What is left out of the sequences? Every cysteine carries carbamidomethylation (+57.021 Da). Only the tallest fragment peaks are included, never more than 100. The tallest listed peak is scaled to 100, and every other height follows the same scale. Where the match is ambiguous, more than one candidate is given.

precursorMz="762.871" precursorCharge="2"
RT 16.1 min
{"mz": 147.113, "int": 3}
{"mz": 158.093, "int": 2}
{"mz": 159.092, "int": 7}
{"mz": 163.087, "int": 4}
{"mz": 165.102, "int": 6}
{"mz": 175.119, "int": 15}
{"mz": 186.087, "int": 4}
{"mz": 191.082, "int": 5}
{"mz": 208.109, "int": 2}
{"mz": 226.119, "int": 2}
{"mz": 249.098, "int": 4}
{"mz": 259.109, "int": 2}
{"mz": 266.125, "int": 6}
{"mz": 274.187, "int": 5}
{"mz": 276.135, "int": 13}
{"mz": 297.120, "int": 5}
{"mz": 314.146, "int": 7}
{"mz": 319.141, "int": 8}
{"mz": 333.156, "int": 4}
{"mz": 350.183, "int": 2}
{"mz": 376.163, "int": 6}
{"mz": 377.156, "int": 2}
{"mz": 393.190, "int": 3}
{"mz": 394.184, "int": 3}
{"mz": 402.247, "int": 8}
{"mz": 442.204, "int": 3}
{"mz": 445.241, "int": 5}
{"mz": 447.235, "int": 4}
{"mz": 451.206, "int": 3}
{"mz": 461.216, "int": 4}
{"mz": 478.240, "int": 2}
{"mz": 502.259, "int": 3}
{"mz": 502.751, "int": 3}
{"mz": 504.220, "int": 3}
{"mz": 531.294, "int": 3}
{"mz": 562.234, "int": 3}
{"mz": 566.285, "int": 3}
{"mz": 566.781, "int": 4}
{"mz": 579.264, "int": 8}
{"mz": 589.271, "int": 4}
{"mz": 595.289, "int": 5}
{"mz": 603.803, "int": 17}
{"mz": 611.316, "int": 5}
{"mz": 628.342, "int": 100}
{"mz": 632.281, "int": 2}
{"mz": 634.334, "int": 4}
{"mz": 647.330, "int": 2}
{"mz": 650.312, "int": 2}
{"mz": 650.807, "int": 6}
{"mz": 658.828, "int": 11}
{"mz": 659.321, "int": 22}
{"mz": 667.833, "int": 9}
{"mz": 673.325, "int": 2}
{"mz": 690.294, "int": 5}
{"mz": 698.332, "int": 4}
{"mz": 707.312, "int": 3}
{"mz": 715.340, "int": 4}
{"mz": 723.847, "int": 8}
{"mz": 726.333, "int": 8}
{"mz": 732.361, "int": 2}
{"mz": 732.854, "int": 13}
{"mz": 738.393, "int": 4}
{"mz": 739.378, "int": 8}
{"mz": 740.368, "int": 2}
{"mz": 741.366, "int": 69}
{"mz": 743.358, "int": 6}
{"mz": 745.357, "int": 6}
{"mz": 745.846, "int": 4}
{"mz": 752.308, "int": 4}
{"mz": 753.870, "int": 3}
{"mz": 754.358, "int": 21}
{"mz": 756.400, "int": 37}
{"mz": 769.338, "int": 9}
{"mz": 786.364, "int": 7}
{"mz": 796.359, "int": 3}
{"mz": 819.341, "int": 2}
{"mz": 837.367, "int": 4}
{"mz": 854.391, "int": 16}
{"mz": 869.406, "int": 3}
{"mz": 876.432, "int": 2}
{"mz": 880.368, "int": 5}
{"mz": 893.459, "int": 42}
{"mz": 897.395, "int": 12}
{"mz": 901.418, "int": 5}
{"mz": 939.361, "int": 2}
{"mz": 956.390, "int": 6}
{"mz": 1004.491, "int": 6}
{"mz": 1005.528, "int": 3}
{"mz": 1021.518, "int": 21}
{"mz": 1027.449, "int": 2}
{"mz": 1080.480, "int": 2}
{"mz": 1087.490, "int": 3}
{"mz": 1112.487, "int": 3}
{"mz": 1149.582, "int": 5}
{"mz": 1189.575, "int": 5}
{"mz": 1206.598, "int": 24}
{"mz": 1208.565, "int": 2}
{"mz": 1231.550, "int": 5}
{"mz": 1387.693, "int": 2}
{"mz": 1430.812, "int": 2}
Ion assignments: y1 +R at 175.119, y2 +V at 274.187, y3 +Q at 402.247, y4 +E at 531.294, y5 +P at 628.342, y6 +Q at 756.400, y7 +H at 893.459, y7++ at 447.235, y8 +Q at 1021.518, y9 +Q at 1149.582, y10 +G at 1206.598, y10++ at 603.803, y11++ +Q at 667.833, b1 +[Carbamyl]-F at 191.082, b2 +Q at 319.141, b3 +G at 376.163, b4 +Q at 504.220, b5 +Q at 632.281, b6 +H at 769.338, b7 +Q at 897.395, y1-NH3 at 158.093, y5-NH3 at 611.316, y6-H2O at 738.393, y6-NH3 at 739.378, y7-NH3 at 876.432, y8-NH3 at 1004.491, y8-H2O++ at 502.259, y8-NH3++ at 502.751, y9-H2O++ at 566.285, y9-NH3++ at 566.781, y10-NH3 at 1189.575, y10-NH3++ at 595.289, y11-H2O++ at 658.828, y11-NH3++ at 659.321, b6-NH3 at 752.308, b7-NH3 at 880.368, a1 at 163.087, a7 at 869.406, precursor-H2O++ at 753.870, precursor-NH3++ at 754.358, internal-QG at 186.087, internal-QP at 226.119, internal-QH at 266.125, internal-QGQ at 314.146, internal-QQH at 394.184, internal-QGQQ at 442.204, internal-GQQH at 451.206
Candidate: [Carbamyl]-FQGQQHQPEQVR (confidence 90%)
Mods: carbamylation on the N-terminus
Molecular formula: C64H97N23O21
Theoretical neutral mass: 1523.7229 Da
Explained intensity: 62%
Neutral mass: 1523.727 Da
Residues the ladder does not order: none

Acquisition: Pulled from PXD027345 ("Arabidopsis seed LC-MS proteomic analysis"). Sampled organism(s): Arabidopsis thaliana. The sample: strain: Columbia-0; material: germinating seeds; genotype: wild type; extract: total protein, chloroform/methanol precipitation, tryptic digest. Digestion of the proteins employed trypsin. Spectra were recorded on Q Exactive HF using HCD fragmentation.